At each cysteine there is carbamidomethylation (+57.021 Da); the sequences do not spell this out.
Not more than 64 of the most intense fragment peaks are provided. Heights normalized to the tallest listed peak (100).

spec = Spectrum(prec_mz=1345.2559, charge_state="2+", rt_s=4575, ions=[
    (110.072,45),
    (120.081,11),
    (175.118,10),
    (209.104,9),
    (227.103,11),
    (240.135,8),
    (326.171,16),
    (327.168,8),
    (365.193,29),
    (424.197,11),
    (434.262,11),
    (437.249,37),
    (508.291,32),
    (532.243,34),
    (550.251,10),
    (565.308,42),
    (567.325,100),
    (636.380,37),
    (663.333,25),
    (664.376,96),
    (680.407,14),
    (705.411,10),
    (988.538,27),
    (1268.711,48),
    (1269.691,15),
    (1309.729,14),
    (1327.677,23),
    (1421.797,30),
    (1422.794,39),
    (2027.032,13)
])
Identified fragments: imm(H) at 110.072; int. HA at 209.104; int. PE at 227.103; int. PAA at 240.135; int. PEV at 326.171; int. PAAS at 327.168; int. VHAG at 365.193; b4 at 437.249; b5 at 508.291; b6 at 565.308; y5 at 567.325; a7 at 636.380; b7 at 664.376; y6 at 680.407; y12 at 1268.711; b14 at 1421.797; b14 M+1 at 1422.794
Proposed peptides:
1. SLVHAGVPASYLLIPAASYVLPEVSK(+8.01) (strong)
Mods: a heavy SILAC label on K26; Elemental formula: C120[13C]6H201N27[15N]2O35; Theoretical neutral mass: 2688.4982 Da; Error: -0.3 ppm; Explained intensity: 74%; Backbone bonds with an ion: 7 of 25; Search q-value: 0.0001; Protein: Translation initiation factor eIF2B subunit delta (EIF2B4, Q9UI10); Residues: 375-400

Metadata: The biological source of the sample is Homo sapiens. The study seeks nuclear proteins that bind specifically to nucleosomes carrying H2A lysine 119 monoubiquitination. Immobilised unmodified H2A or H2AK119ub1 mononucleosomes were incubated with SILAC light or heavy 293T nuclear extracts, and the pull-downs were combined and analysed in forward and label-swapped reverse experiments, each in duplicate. Sample conditions: strain: HEK293T; material: nuclear extract pull-down; extract: mononucleosome pull-down, in-gel digest; bait: H2AK119ub1 mononucleosome and unmodified H2A mononucleosome mixed. The protease used was trypsin. Spectra were recorded on Q Exactive using HCD fragmentation.